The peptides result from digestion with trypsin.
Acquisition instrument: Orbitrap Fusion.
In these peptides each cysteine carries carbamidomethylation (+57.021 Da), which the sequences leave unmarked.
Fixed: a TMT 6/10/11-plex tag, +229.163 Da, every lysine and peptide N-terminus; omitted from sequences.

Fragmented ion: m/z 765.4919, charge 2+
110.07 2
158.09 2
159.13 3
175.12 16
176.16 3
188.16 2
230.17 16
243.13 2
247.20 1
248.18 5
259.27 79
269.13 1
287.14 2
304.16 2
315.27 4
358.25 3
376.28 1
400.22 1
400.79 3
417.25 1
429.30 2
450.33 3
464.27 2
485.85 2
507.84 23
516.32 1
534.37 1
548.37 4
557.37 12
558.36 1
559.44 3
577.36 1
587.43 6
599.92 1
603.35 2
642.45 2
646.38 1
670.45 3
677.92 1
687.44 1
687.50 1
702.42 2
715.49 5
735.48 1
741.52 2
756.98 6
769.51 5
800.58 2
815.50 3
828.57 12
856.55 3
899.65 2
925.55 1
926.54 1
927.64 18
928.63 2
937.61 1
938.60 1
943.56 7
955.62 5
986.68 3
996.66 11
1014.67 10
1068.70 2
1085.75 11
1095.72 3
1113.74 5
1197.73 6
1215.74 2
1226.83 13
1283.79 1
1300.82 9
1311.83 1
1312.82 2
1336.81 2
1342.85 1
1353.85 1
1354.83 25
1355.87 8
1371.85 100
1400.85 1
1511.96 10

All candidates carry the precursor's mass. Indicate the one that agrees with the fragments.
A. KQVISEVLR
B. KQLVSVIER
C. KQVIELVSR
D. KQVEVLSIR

KQLVSVIER (B). Series b and y, matched ions: 11 for A, 18 for B, 8 for C and 6 for D.

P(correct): 99%
Peak assignments:
mz,ion
175.12,y1
304.16,y2
417.25,y3
516.32,y4
603.35,y5
702.42,y6
815.50,y7
943.56,y8
587.43,b1
715.49,b2
828.57,b3
927.64,b4
1014.67,b5
507.84,b5 2+
1113.74,b6
557.37,b6 2+
1226.83,b7
1355.87,b8
158.09,y1-NH3
287.14,y2-NH3
400.22,y3-NH3
925.55,y8-H2O
926.54,y8-NH3
996.66,b5-H2O
1095.72,b6-H2O
548.37,b6-H2O 2+
559.44,a1
687.50,a2
800.58,a3
899.65,a4
986.68,a5
1085.75,a6
756.98,precursor-NH3 2+
230.17,intact tag